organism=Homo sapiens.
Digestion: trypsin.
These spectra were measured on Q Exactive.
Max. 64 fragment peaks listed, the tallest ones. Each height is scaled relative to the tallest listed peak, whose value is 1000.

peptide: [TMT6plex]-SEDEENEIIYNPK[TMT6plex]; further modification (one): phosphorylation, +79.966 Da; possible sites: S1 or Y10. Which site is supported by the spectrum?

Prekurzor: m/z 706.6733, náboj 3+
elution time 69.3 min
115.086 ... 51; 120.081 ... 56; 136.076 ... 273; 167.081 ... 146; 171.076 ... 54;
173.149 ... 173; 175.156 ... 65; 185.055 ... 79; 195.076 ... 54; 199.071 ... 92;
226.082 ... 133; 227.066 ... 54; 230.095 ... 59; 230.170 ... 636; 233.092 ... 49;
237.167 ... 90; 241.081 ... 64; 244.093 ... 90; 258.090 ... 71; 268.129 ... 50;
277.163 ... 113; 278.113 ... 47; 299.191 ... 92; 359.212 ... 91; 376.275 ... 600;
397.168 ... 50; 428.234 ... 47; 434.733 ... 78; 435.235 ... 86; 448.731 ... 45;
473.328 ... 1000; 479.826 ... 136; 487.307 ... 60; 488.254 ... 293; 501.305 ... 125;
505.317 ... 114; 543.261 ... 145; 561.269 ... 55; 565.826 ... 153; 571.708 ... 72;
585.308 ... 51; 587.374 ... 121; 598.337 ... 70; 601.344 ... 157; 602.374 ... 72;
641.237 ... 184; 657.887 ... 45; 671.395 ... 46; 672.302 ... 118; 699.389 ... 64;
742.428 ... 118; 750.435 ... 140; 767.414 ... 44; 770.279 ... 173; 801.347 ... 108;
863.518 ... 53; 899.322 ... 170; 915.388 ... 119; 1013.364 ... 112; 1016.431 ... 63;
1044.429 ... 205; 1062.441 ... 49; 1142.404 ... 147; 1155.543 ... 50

S1 is the site: [TMT6plex]-S[Phospho]EDEENEIIYNPK[TMT6plex]. S1, not Y10, is consistent with b3+ at 641.237, b4+ at 770.279 and b5+ at 899.322.

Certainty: 99%
Fragment annotation:
376.275 → y1+
473.328 → y2+
237.167 → y2++
587.374 → y3+
750.435 → y4+
863.518 → y5+
397.168 → b1+
641.237 → b3+
770.279 → b4+
899.322 → b5+
1013.364 → b6+
1142.404 → b7+
601.344 → y8-H2O++
428.234 → b2-H3PO4+
543.261 → b3-H3PO4+
672.302 → b4-H3PO4+
801.347 → b5-H3PO4+
915.388 → b6-H3PO4+
1044.429 → b7-H3PO4+
226.082 → EN-H2O internal
244.093 → EN internal
278.113 → YN internal
136.076 → Y immonium
230.170 → intact tag